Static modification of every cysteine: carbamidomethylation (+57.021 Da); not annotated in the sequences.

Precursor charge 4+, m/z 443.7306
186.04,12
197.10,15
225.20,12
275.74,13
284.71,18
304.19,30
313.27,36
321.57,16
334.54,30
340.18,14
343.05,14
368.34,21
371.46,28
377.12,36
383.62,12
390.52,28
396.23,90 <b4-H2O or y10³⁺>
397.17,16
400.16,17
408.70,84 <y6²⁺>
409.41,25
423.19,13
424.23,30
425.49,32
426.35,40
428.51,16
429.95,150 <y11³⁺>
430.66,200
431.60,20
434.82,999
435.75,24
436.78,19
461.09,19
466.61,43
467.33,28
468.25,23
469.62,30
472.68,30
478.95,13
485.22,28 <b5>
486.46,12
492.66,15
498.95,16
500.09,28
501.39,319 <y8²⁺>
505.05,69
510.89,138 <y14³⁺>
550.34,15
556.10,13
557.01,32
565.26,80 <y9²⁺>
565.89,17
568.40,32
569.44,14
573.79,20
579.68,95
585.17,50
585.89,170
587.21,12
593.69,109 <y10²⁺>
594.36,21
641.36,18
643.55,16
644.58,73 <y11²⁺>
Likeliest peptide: QIDGATGQNAMNHIK(+8)R(+10)
Probability: 99%
Mass error: +1.1 ppm
Explained intensity: 29%
Bonds covered: 6 of 15

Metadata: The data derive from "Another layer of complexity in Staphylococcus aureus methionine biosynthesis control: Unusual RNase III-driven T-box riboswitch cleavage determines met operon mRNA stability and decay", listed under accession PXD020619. The sample was taken from Staphylococcus aureus subsp. aureus str. Newman. Protein digestion was performed with trypsin. Peptide fragmentation: CID. The fragment scans are low resolution (about ±0.5 m/z).